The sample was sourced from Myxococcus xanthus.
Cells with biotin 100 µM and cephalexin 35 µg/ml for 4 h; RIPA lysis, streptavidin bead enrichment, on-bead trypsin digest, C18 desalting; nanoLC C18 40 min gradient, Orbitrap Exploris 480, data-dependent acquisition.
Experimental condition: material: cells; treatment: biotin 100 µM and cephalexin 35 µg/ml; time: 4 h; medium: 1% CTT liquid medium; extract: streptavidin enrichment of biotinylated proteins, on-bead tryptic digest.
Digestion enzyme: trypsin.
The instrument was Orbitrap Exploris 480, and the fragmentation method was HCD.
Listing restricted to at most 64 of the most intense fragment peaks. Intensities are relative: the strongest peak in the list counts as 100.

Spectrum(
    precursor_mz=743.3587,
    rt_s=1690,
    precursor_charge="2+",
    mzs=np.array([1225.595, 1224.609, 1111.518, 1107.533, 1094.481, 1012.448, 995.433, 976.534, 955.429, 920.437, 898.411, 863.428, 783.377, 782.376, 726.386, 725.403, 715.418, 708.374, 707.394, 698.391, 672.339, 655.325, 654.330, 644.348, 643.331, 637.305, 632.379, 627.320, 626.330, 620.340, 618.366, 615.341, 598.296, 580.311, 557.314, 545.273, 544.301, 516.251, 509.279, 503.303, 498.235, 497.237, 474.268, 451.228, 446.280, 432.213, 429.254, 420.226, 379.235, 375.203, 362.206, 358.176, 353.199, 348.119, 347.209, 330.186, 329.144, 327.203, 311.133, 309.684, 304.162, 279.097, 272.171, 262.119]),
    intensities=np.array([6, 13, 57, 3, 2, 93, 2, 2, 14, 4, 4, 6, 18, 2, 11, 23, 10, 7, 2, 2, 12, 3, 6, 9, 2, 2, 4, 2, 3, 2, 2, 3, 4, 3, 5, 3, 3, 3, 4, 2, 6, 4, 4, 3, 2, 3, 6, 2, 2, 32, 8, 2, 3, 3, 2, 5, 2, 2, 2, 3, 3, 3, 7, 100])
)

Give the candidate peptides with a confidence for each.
{"FNIVGGDGQFFER": "99%"}

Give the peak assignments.
304.162 (y(2) +ER); 451.228 (y(3) +F); 598.296 (y(4) +F); 783.377 (y(6) +GQ); 898.411 (y(7) +D); 955.429 (y(8) +G); 1012.448 (y(9) +G); 1111.518 (y(10) +V); 1224.609 (y(11) +I); 262.119 (b(2) +FN); 375.203 (b(3) +I); 474.268 (b(4) +V); 995.433 (y(9)-NH3); 1094.481 (y(10)-NH3); 358.176 (b(3)-NH3); 347.209 (a(3)); 446.280 (a(4)); 327.203 (int. NIV); 329.144 (int. VGGD)

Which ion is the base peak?
The ion b(2) accounts for m/z 262.119: the first 2 residues (FN), charge 1+.

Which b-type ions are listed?
b2, b3 and b4.

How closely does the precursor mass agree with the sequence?
Calculated m/z: 743.3597; error: -1.3 ppm.